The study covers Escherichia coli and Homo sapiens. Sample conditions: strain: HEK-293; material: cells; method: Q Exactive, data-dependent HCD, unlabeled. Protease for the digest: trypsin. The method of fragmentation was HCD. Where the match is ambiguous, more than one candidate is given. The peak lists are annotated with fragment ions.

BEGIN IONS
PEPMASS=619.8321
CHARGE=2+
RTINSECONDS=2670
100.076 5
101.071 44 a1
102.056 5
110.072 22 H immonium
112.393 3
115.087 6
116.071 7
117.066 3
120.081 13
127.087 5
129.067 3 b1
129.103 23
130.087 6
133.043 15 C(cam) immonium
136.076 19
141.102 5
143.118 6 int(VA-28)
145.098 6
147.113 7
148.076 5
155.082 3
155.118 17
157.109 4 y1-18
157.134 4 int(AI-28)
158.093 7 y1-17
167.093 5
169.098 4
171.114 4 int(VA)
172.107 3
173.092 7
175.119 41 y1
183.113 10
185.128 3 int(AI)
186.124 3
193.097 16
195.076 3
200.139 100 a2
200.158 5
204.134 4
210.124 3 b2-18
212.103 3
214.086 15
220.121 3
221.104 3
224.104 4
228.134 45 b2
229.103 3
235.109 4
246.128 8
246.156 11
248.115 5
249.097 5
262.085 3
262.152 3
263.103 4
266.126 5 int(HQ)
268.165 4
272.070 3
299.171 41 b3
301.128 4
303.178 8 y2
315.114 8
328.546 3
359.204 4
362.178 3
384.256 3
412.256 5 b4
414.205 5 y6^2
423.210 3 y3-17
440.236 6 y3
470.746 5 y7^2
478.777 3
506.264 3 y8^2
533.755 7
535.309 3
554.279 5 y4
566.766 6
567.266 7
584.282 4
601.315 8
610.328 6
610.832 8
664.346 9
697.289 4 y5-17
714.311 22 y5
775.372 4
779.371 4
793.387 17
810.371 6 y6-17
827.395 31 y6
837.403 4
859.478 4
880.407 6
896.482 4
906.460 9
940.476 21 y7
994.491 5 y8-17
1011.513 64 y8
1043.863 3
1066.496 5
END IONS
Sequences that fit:
  (cam)-AVAILC(cam)NHQR (0.80)